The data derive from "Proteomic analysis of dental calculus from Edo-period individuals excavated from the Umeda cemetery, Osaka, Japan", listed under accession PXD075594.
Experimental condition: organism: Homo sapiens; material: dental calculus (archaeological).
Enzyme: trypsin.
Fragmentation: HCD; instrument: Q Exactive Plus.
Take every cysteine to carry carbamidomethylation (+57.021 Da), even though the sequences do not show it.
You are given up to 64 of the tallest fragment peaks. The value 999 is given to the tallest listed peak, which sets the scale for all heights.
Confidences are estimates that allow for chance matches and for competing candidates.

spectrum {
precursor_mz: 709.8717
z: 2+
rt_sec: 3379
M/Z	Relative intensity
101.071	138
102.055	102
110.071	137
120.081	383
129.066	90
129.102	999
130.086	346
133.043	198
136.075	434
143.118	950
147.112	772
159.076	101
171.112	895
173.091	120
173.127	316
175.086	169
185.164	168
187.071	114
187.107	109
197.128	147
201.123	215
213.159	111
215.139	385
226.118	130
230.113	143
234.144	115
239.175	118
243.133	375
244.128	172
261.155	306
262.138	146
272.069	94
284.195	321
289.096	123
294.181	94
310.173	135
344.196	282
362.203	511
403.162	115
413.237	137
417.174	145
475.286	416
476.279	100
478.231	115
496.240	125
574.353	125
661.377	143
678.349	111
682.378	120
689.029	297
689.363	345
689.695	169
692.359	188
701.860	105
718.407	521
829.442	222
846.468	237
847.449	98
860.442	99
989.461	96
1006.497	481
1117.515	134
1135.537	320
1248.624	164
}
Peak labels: y1 +K (147.11) | y2 +N (261.16) | y3 +T (362.20) | y4 +L (475.29) | y5 +V (574.35) | y7 +GS (718.41) | y8 +Q (846.47) | y9 +C (1006.50) | y10 +E (1135.54) | y11 +L (1248.62) | b2 +AV (171.11) | b3 +L (284.20) | b4 +E (413.24) | y1-H2O (129.10) | y1-NH3 (130.09) | y2-NH3 (244.13) | y3-H2O (344.20) | y8-NH3 (829.44) | y9-NH3 (989.46) | a2 (143.12) | internal VL-CO (185.16) | internal SV (187.11) | internal LT-H2O (197.13) | internal VL (213.16) | internal LT (215.14) | internal LE (243.13) | internal CQ (289.10) | internal LEC (403.16) | Imm-Q (101.07) | Imm-E (102.06) | Imm-C(cam) (133.04)
Possible peptides:
#1 AVLECQGSVLTNK: 0.99
Matched intensity: 66%
Backbone bonds with an ion: 10 of 12
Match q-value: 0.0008
Residues the ladder does not order: A1-V2, G7-S8